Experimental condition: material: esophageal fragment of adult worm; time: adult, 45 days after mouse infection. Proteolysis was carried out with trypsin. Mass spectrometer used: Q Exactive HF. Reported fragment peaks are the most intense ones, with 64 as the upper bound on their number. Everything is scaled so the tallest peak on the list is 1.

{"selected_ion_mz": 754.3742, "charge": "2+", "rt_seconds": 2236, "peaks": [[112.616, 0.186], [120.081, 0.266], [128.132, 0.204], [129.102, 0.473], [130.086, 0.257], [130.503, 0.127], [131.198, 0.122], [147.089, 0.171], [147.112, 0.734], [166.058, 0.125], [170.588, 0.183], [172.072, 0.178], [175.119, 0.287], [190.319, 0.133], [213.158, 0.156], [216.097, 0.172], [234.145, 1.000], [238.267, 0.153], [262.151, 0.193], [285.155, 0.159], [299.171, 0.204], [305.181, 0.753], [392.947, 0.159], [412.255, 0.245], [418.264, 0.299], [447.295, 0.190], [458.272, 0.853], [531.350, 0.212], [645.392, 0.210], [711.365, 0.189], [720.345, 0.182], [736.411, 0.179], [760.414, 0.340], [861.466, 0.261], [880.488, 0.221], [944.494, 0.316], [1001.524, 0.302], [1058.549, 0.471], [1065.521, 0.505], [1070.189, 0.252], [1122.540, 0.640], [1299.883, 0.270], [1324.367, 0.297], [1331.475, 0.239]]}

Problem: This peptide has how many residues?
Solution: Number of residues: 15.

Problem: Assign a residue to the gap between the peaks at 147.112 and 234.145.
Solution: A gap of 87.033 fits serine (S), residue mass 87.032.

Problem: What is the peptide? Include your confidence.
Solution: {"IGNTGGM[Oxidation]TDNILASK": "very high, 99%"}

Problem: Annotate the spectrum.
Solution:
- 129.102: y1-H2O
- 130.086: y1-NH3
- 147.112: y1
- 172.072: GN internal
- 216.097: NT internal
- 234.145: y2
- 285.155: b3
- 305.181: y3
- 412.255: NILA internal
- 418.264: y4
- 531.350: y5
- 645.392: y6
- 760.414: y7
- 861.466: y8
- 1001.524: y10-CH4SO
- 1058.549: y11-CH4SO
- 1065.521: y10
- 1122.540: y11

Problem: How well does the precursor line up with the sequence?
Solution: We calculate m/z 754.3747, so the error is -0.6 ppm.

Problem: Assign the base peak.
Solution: m/z 234.145 corresponds to y2, i.e. the last 2 residues (SK), charge 1+.

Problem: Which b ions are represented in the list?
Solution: b3.

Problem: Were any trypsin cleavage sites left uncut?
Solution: Count: 0.